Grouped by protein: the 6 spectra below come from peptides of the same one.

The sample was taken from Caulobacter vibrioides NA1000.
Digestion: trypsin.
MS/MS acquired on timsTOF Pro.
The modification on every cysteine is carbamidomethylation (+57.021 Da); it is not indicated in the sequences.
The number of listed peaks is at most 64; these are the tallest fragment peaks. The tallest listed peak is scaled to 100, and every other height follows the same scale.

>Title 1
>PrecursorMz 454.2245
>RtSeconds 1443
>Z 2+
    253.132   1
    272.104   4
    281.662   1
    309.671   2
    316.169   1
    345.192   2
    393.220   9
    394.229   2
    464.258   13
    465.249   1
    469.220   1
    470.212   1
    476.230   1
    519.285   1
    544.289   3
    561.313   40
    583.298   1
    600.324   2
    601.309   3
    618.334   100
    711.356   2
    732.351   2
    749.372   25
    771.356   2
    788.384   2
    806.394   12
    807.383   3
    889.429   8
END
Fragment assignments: 618.334: y6 | 561.313: y5 | 749.372: y7 | 464.258: y4 | 806.394: y8 | 393.220: y3 | 272.104: b3-H2O | 544.289: y5-NH3 | 601.309: y6-NH3 | 732.351: y7-NH3 | 309.671: y6 2+
Sequence: TGMGPAFAR
Estimated confidence: 0.99
Lower-ranked matches: none in contention

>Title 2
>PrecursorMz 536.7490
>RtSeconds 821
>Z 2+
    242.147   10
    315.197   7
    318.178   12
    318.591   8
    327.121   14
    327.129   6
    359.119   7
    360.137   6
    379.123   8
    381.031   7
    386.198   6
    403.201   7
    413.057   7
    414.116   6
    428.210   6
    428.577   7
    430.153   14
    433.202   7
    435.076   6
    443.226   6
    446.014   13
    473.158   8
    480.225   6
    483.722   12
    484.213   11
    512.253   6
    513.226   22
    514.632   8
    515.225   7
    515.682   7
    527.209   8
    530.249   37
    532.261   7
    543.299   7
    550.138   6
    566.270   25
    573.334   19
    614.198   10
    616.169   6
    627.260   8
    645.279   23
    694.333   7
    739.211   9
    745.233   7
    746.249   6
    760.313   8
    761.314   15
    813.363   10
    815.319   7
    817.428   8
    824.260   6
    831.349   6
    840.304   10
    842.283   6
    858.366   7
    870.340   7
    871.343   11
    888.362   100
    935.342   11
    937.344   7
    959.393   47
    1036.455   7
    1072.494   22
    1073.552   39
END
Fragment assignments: 888.362: y9 | 959.393: y10 | 530.249: y5 | 645.279: y6 | 513.226: y5-NH3 | 318.178: y3 | 871.343: y9-NH3 | 242.147: b3 | 627.260: y6-H2O | 760.313: y7 | 359.119: internal-GADD | 433.202: y4 | 870.340: y9-H2O | 327.129: internal-PDN | 428.210: b5 | 512.253: y5-H2O | 831.349: y8
Sequence: IAGADDPDNGK
Estimated confidence: 0.99
Lower-ranked matches: none in contention

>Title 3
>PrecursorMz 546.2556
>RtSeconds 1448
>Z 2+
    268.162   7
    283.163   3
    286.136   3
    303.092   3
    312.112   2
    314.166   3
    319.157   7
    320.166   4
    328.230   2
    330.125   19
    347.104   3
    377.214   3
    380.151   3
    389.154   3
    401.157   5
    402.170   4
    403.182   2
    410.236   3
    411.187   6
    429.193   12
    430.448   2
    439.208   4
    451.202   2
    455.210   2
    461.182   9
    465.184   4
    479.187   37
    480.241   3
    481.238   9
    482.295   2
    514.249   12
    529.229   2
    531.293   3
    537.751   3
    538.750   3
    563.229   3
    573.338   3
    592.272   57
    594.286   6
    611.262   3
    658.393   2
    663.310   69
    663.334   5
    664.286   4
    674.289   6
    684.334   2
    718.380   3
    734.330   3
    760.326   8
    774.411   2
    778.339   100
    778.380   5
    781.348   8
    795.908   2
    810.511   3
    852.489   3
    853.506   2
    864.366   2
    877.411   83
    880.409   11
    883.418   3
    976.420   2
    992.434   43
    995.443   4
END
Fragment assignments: 778.339: y7 | 877.411: y8 | 663.310: y6 | 592.272: y5 | 992.434: y9 | 479.187: y4 | 330.125: internal-DVD | 429.193: b4 | 461.182: y4-H2O | 760.326: y7-H2O | 319.157: y3 | 411.187: b4-H2O | 439.208: y8 2+ | 286.136: internal-VDA | 314.166: b3 | 537.751: parent-NH3 2+
Sequence: VDVDALCDGK
Estimated confidence: 0.99
Lower-ranked matches: none in contention

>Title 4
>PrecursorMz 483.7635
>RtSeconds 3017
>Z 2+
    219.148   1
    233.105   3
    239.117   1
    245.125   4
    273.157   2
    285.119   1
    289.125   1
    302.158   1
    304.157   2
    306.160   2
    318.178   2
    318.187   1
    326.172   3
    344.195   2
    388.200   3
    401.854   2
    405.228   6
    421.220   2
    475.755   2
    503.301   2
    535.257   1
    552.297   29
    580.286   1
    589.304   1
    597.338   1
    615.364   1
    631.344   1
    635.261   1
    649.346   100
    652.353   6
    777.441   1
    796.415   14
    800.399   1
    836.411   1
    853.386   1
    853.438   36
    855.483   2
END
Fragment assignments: 649.346: y5 | 853.438: y7 | 552.297: y4 | 796.415: y6 | 405.228: y3 | 388.200: y3-NH3 | 318.178: b3 | 344.195: internal-PFV | 306.160: y2 | 836.411: y7-NH3
Sequence: IGFPFVMR
Estimated confidence: 0.99
Lower-ranked matches: none in contention

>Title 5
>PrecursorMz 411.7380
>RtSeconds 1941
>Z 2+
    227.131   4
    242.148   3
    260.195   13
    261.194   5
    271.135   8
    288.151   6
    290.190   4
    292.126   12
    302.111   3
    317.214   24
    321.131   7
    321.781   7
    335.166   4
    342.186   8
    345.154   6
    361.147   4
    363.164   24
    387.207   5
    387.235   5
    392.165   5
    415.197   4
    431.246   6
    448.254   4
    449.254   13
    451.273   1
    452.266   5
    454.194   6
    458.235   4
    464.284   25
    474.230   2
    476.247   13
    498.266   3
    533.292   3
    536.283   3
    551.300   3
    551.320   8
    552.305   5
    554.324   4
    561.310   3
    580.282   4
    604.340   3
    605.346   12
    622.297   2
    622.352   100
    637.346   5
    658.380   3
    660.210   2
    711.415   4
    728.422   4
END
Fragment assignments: 622.352: y6 | 464.284: y4 | 363.164: internal-ASFG | 317.214: y3 | 260.195: y2 | 292.126: internal-SFG | 551.320: y5 | 604.340: y6-H2O
Sequence: SLASFGLK
Estimated confidence: 0.99
Lower-ranked matches: none in contention

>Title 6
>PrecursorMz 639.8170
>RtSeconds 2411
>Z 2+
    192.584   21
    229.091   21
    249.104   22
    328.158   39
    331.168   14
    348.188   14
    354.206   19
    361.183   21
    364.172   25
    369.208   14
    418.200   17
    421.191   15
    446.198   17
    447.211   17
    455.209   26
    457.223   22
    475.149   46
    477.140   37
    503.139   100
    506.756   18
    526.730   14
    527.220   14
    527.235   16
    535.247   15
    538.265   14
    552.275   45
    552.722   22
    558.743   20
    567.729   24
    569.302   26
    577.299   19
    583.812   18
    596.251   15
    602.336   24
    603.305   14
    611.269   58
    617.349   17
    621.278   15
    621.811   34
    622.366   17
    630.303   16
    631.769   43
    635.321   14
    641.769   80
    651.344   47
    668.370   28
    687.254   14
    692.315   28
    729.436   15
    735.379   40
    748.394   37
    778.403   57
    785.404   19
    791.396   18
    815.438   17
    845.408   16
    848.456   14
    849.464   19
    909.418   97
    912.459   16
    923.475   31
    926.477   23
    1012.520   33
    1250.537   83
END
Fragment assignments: 611.269: y5 | 651.344: b7-NH3 | 552.275: b6-NH3 | 328.158: b4 | 1012.520: b10-H2O | 668.370: b7 | 692.315: y6-H2O | 569.302: b6 | 249.104: y2 | 361.183: internal-VFN | 229.091: b3 | 815.438: b8 | 912.459: b9-NH3
Sequence: NGGVQLVFNTTE
Estimated confidence: 0.99
Lower-ranked matches: none in contention

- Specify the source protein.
  Carbamoyl phosphate synthase large chain (carB, Q9A4D6).

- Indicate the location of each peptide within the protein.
  IAGADDPDNGK (414-424), IGFPFVMR (720-727), VDVDALCDGK (774-783), SLASFGLK (890-897), TGMGPAFAR (944-952), NGGVQLVFNTTE (1033-1044).

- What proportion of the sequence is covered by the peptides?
  58/1099 residues (5%).